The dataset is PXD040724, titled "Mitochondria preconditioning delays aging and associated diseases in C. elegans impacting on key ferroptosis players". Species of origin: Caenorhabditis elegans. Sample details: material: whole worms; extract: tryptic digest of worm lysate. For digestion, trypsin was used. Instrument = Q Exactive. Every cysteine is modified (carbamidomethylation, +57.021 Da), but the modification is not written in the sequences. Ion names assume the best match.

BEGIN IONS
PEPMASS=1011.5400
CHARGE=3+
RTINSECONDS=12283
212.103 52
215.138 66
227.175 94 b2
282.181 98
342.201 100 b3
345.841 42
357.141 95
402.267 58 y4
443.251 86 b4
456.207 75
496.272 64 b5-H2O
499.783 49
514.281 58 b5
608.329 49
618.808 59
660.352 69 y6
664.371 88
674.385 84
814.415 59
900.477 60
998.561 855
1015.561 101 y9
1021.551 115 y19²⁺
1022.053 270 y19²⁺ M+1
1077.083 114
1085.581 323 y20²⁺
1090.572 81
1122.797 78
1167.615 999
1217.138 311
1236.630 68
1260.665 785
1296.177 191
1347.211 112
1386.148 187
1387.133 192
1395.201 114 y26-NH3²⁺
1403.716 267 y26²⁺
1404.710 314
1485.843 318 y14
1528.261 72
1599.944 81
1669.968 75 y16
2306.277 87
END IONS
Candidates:
  LIDTASVYQNEEAIGTAIKELLEEGVVK | probable
Modifications: none
Mass error: +0.5 ppm
Intensity explained: 28%
Bond coverage: 11 of 27
Source protein: NADP-dependent oxidoreductase domain-containing protein (C07D8.6, P91020)
Taxon: Caenorhabditis elegans
Precursor neutral mass: 3031.598 Da